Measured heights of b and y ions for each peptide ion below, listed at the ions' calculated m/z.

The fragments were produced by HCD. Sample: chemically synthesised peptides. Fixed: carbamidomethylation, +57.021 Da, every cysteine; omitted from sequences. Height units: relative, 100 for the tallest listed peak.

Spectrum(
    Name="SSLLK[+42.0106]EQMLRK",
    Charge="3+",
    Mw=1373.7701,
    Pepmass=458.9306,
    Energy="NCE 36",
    peak_list=[(147.113, 12, "y1"), (175.071, 23, "b2"), (288.155, 3, "b3"), (303.214, 15, "y2"), (401.239, 2, "b4"), (414.727, 3, "b7²⁺"), (416.298, 19, "y3"), (487.776, 54, "y7²⁺"), (544.318, 27, "y8²⁺"), (547.338, 32, "y4"), (600.860, 3, "y9²⁺"), (675.397, 54, "y5"), (804.440, 100, "y6"), (974.545, 64, "y7"), (1087.629, 15, "y8")]
)

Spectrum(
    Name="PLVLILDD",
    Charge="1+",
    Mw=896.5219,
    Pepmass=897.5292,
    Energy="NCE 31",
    peak_list=[(211.144, 43, "b2"), (249.072, 2, "y2"), (310.213, 98, "b3"), (362.156, 6, "y3"), (423.297, 100, "b4"), (475.240, 1, "y4"), (536.381, 37, "b5"), (588.324, 2, "y5"), (649.465, 6, "b6"), (764.492, 3, "b7")]
)

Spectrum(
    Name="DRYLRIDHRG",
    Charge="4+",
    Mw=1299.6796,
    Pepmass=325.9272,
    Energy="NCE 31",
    peak_list=[(185.103, 41, "y3²⁺"), (232.140, 49, "y2"), (235.466, 2, "b5³⁺"), (242.617, 3, "y4²⁺"), (272.135, 40, "b2"), (289.503, 3, "y7³⁺"), (299.159, 3, "y5²⁺"), (343.858, 4, "y8³⁺"), (352.696, 48, "b5²⁺"), (357.189, 3, "b8³⁺"), (369.199, 100, "y3"), (377.209, 28, "y6²⁺"), (395.892, 6, "y9³⁺"), (409.238, 18, "b6²⁺"), (433.751, 29, "y7²⁺"), (435.199, 22, "b3"), (466.751, 49, "b7²⁺"), (484.226, 18, "y4"), (515.283, 9, "y8²⁺"), (548.283, 9, "b4"), (597.310, 7, "y5")]
)

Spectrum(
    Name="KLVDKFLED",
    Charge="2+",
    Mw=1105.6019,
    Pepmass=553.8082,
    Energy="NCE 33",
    peak_list=[(134.045, 20, "y1"), (242.186, 37, "b2"), (263.087, 30, "y2"), (341.255, 23, "b3"), (376.171, 10, "y3"), (422.768, 10, "b7²⁺"), (456.282, 37, "b4"), (487.289, 30, "b8²⁺"), (523.240, 10, "y4"), (584.377, 17, "b5"), (651.335, 23, "y5"), (731.445, 17, "b6"), (766.362, 43, "y6"), (844.529, 30, "b7"), (865.430, 100, "y7"), (978.514, 53, "y8")]
)

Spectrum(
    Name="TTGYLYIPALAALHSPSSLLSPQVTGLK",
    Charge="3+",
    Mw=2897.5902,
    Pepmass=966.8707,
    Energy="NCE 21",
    peak_list=[(203.103, 11, "b2"), (260.124, 4, "b3"), (423.187, 16, "b4"), (536.271, 16, "b5"), (699.335, 12, "b6"), (742.446, 2, "y7"), (812.419, 15, "b7"), (829.478, 2, "y8"), (903.510, 2, "y18²⁺"), (1044.097, 100, "y21²⁺"), (1100.639, 31, "y22²⁺"), (1127.609, 4, "b22²⁺"), (1182.170, 51, "y23²⁺"), (1238.712, 21, "y24²⁺"), (1320.244, 2, "y25²⁺"), (1326.763, 4, "y13"), (1348.751, 16, "b13")]
)